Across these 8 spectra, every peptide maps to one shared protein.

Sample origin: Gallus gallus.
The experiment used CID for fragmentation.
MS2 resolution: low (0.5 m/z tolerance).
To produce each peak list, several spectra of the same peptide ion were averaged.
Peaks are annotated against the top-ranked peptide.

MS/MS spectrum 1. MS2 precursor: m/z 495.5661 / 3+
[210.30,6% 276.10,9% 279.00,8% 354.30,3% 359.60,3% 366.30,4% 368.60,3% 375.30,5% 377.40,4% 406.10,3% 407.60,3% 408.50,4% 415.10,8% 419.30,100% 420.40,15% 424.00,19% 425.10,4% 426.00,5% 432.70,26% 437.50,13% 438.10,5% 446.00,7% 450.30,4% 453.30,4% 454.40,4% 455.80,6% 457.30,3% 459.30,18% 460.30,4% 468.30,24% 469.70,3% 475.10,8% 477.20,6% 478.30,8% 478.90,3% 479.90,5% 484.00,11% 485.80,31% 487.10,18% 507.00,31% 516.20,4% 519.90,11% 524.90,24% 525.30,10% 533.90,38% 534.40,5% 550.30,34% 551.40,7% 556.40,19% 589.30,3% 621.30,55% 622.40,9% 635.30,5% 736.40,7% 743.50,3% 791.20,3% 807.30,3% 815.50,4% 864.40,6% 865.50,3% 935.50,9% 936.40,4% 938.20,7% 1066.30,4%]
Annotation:
* 419.30 = y3
* 550.30 = y4
* 621.30 = y5
* 375.30 = y6++
* 426.00 = y7++
* 276.10 = b2
* 635.30 = b5
* 736.40 = b6
* 864.40 = b7
* 432.70 = b7++
* 935.50 = b8
* 468.30 = b8++
* 533.90 = b9++
* 459.30 = b8-H2O++
* 524.90 = b9-H2O++
* 420.40 = y3 isotope
* 551.40 = y4 isotope
* 622.40 = y5 isotope
* 865.50 = b7 isotope
* 936.40 = b8 isotope
Sequences that fit:
#1 FKDEDTQAMPFR 0.99

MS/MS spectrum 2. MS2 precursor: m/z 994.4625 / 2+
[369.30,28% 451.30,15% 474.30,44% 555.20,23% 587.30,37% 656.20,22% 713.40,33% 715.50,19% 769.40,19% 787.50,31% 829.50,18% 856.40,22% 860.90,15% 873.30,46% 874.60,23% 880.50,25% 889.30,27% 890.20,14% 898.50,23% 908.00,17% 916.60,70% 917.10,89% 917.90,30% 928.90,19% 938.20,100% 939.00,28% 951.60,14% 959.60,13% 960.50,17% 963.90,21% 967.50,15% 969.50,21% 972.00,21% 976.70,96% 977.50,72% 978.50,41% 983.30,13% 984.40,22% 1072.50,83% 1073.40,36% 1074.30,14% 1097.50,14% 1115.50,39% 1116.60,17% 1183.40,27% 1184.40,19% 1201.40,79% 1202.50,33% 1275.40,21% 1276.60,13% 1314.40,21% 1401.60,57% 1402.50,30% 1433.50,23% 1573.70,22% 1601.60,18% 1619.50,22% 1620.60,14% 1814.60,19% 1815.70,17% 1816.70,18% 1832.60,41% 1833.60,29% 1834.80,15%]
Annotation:
* 369.30 = y3
* 555.20 = y5
* 713.40 = y7
* 873.30 = y8
* 1072.50 = y10
* 1201.40 = y11
* 1401.60 = y13
* 1573.70 = y15
* 860.90 = y16++
* 938.20 = y18++
* 587.30 = b6
* 787.50 = b8
* 916.60 = b9
* 1115.50 = b11
* 1275.40 = b12
* 1433.50 = b14
* 451.30 = y4-NH3
* 856.40 = y8-NH3
* 984.40 = y9-NH3
* 769.40 = b8-H2O
* 898.50 = b9-H2O
* 969.50 = b10-H2O
* 1097.50 = b11-H2O
* 1601.60 = b16-H2O
* 656.20 = y6 or b7-H2O
* 1314.40 = y12 or b13-H2O
* 1073.40 = y10 isotope
* 1116.60 = b11 isotope
* 1202.50 = y11 isotope
* 1276.60 = b12 isotope
* 1402.50 = y13 isotope
Sequences that fit:
#1 LPGFGDSIEAQC[Carbamidomethyl]GTSVNVH 0.99

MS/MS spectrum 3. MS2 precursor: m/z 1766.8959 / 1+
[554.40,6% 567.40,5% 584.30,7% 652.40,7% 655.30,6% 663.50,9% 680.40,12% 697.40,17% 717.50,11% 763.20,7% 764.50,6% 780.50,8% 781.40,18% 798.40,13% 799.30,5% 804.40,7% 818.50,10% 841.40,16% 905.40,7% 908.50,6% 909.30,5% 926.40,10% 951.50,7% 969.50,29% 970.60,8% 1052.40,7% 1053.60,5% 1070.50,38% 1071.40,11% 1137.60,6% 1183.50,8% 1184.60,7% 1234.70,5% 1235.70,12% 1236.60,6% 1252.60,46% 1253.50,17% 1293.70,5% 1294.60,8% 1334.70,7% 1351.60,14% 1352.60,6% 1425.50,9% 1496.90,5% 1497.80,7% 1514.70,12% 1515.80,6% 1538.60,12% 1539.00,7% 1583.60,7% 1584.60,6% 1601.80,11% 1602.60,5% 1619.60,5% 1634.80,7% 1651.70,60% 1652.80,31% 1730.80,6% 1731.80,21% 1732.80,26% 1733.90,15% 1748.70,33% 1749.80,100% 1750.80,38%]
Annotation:
* 841.40 = y7
* 969.50 = y8
* 1070.50 = y9
* 1183.50 = y10
* 1425.50 = y12
* 1538.60 = y13
* 1651.70 = y14
* 697.40 = b6
* 798.40 = b7
* 926.40 = b8
* 1252.60 = b11
* 1351.60 = b12
* 1514.70 = b13
* 1601.80 = b14
* 908.50 = b8-H2O
* 1234.70 = b11-H2O
* 1748.70 = precursor-H2O
* 1749.80 = precursor-NH3
* 799.30 = b7 isotope
* 970.60 = y8 isotope
* 1071.40 = y9 isotope
* 1184.60 = y10 isotope
* 1253.50 = b11 isotope
* 1352.60 = b12 isotope
* 1515.80 = b13 isotope
* 1652.80 = y14 isotope
Sequences that fit:
#1 DILNQITKPNDVYSF 0.99

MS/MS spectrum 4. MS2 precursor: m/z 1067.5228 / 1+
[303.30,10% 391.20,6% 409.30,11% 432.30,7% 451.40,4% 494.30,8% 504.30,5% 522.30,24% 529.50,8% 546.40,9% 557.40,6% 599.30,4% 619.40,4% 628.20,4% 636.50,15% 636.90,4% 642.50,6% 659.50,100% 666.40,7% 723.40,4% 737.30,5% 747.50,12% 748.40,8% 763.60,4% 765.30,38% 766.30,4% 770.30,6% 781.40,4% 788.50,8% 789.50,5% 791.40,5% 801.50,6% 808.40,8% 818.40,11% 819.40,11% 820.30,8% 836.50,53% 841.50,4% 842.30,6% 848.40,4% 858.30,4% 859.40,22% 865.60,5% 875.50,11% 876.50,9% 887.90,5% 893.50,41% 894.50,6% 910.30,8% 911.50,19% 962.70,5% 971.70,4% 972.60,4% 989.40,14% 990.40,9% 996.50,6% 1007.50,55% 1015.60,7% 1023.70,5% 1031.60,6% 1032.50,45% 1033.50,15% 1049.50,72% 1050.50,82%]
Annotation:
* 303.30 = y3
* 546.40 = y5
* 659.50 = y6
* 788.50 = y7
* 859.40 = y8
* 409.30 = b4
* 522.30 = b5
* 636.50 = b6
* 836.50 = b8
* 893.50 = b9
* 747.50 = b7-H2O
* 818.40 = b8-H2O
* 875.50 = b9-H2O
* 808.40 = a8
* 1049.50 = precursor-H2O
* 1050.50 = precursor-NH3
* 789.50 = y7 isotope
* 894.50 = b9 isotope
Sequences that fit:
#1 AHAEINEAGR 0.99

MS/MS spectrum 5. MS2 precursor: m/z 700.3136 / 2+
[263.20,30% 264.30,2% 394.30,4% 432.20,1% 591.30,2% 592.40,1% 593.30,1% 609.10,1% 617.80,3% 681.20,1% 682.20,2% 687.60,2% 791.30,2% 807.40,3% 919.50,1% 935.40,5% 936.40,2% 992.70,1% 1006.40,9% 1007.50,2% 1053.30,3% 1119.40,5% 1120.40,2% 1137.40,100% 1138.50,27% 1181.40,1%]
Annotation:
* 263.20 = y2
* 394.30 = y3
* 593.30 = y5
* 1053.30 = y9
* 591.30 = b5
* 807.40 = b7
* 935.40 = b8
* 1006.40 = b9
* 1137.40 = b10
* 617.80 = b11++
* 1119.40 = b10-H2O
* 592.40 = b5 isotope
* 936.40 = b8 isotope
* 1007.50 = b9 isotope
* 1138.50 = b10 isotope
Sequences that fit:
#1 AFKDEDTQAMPF 0.99

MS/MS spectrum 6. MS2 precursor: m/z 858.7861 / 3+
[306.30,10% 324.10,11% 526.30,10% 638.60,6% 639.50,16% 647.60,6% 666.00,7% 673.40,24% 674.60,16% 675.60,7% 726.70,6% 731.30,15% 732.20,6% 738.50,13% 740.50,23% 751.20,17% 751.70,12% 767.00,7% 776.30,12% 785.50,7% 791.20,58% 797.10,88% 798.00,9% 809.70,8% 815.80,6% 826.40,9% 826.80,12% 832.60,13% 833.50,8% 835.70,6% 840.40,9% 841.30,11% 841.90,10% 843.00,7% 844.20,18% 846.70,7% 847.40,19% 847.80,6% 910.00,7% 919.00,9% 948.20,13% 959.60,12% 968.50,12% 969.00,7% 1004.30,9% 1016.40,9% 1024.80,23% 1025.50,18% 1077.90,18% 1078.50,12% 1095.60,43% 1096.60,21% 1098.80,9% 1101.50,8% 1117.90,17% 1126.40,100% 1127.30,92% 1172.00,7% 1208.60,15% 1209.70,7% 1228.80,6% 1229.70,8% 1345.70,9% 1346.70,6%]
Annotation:
* 526.30 = y4
* 639.50 = y5
* 738.50 = y6
* 809.70 = y7
* 1024.80 = y9
* 1095.60 = y10
* 1208.60 = y11
* 1345.70 = y12
* 673.40 = y12++
* 1004.30 = y17++
* 1077.90 = y18++
* 1126.40 = y19++
* 751.20 = y19+++
* 797.10 = y20+++
* 324.10 = b3
* 1101.50 = b9
* 1229.70 = b10
* 740.50 = b12++
* 776.30 = b13++
* 826.80 = b14++
* 919.00 = b16++
* 968.50 = b17++
* 1025.50 = b18++
* 1098.80 = b19++
* 306.30 = b3-H2O
* 767.00 = b13-H2O++
* 910.00 = b16-H2O++
* 959.60 = b17-H2O++
* 1096.60 = y10 isotope
* 1209.70 = y11 isotope
* 1346.70 = y12 isotope
Sequences that fit:
#1 ADHPFLFC[Carbamidomethyl]IKHIATNAVLFFGR 0.99

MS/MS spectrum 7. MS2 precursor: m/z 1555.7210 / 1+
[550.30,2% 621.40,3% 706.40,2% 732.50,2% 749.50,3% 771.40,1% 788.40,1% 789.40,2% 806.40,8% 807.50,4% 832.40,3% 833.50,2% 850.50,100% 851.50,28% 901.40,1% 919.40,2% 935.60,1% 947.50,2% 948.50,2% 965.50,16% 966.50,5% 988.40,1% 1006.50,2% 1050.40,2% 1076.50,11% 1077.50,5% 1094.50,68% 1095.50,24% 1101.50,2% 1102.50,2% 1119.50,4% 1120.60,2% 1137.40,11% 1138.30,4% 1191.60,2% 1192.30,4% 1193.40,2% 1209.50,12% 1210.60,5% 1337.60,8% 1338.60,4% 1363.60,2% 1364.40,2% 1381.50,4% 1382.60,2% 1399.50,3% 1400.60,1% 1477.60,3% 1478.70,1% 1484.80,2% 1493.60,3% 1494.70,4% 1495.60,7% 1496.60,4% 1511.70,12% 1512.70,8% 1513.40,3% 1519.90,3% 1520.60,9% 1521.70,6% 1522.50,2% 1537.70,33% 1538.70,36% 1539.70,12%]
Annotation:
* 850.50 = y7
* 965.50 = y8
* 1094.50 = y9
* 1209.50 = y10
* 1337.60 = y11
* 1137.40 = b10
* 1076.50 = y9-H2O
* 1119.50 = b10-H2O
* 1537.70 = precursor-H2O
* 1538.70 = precursor-NH3
* 851.50 = y7 isotope
* 966.50 = y8 isotope
* 1077.50 = y9-H2O isotope
* 1095.50 = y9 isotope
* 1120.60 = b10-H2O isotope
* 1138.30 = b10 isotope
* 1210.60 = y10 isotope
* 1338.60 = y11 isotope
Sequences that fit:
#1 AFKDEDTQAMPFR 0.99

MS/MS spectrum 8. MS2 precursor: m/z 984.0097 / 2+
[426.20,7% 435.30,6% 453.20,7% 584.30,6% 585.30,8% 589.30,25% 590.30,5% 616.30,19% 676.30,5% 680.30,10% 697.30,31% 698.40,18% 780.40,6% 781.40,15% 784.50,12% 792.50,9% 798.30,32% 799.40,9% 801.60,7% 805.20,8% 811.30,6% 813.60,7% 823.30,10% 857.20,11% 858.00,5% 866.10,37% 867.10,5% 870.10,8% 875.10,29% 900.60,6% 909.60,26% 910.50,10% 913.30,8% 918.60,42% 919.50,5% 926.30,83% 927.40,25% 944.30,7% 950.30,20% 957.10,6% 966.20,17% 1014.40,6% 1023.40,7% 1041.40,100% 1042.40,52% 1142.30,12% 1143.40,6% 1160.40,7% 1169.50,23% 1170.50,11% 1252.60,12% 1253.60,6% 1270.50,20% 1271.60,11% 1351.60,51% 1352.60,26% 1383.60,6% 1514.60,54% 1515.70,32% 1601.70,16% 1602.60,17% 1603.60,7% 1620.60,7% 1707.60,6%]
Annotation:
* 453.20 = y4
* 616.30 = y5
* 944.30 = y8
* 1041.40 = y9
* 1169.50 = y10
* 585.30 = y10++
* 1270.50 = y11
* 1383.60 = y12
* 813.60 = y14++
* 870.10 = y15++
* 584.30 = b5
* 697.30 = b6
* 798.30 = b7
* 1252.60 = b11
* 1351.60 = b12
* 676.30 = b12++
* 1514.60 = b13
* 1601.70 = b14
* 875.10 = b15++
* 918.60 = b16++
* 680.30 = b6-NH3
* 780.40 = b7-H2O
* 781.40 = b7-NH3
* 926.30 = y16++ or b8
* 698.40 = b6 isotope
* 799.40 = b7 isotope
* 1042.40 = y9 isotope
* 1170.50 = y10 isotope
* 1253.60 = b11 isotope
* 1271.60 = y11 isotope
* 1352.60 = b12 isotope
* 1515.70 = b13 isotope
* 1602.60 = b14 isotope
Sequences that fit:
#1 DILNQITKPNDVYSFSL 0.99

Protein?
Ovalbumin (SERPINB14, P01012).

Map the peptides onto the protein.
LPGFGDSIEAQCGTSVNVH (63-81), DILNQITKPNDVYSF (86-100), DILNQITKPNDVYSFSL (86-102), AFKDEDTQAMPF (188-199), AFKDEDTQAMPFR (188-200), FKDEDTQAMPFR (189-200), AHAEINEAGR (331-340), ADHPFLFCIKHIATNAVLFFGR (361-382).

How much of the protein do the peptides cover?
21%, that is 81 of 386 residues.